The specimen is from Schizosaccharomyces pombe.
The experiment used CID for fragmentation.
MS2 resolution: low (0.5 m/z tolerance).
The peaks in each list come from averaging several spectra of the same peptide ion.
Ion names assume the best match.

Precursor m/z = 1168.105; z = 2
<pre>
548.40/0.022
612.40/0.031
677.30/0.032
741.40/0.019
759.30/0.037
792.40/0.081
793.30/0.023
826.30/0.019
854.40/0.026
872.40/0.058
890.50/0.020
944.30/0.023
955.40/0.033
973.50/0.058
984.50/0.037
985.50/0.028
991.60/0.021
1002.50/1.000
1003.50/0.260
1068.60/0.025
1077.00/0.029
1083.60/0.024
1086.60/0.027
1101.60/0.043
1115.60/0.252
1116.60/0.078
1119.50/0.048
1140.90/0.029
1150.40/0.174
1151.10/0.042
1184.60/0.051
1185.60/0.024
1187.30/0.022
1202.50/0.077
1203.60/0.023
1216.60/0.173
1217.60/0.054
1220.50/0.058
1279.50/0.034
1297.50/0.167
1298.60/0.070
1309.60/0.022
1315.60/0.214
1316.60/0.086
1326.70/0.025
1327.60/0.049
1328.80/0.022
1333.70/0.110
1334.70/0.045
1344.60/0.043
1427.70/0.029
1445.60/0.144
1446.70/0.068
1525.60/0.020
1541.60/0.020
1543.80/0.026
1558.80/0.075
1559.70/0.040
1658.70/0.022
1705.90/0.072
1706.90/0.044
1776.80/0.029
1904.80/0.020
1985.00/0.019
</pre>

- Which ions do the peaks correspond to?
  y5+ (548.40), y6+ (677.30), y7+ (792.40), y9+ (1002.50), y10+ (1115.60), y11+ (1216.60), y12+ (1344.60), y13+ (1445.60), y14+ (1558.80), y15+ (1705.90), b9+ (890.50), b10+ (991.60), b11+ (1119.50), b12+ (1220.50), b13+ (1333.70), b15+ (1543.80), b16+ (1658.70), y9-H2O+ (984.50), y12-H2O+ (1326.70), y12-NH3+ (1327.60), y13-H2O+ (1427.70), b7-H2O+ (612.40), b8-H2O+ (759.30), b9-H2O+ (872.40), b10-H2O+ (973.50), b11-H2O+ (1101.60), b12-H2O+ (1202.50), b13-H2O+ (1315.60), b19-H2O+ (1985.00), y7+ 13C (793.30), y9+ 13C (1003.50), y10+ 13C (1116.60), y11+ 13C (1217.60), b13-H2O+ 13C (1316.60), b13+ 13C (1334.70), y13+ 13C (1446.70), y14+ 13C (1559.70), y15+ 13C (1706.90)

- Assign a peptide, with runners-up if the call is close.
  1. ESTIGAAFLTQTLPIDENTSVK | firm, 99%

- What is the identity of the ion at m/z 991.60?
  Peak m/z 991.60 -> b10+: the first 10 residues (ESTIGAAFLT), charge 1+.

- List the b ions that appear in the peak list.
  b9, b10, b11, b12, b13, b15 and b16.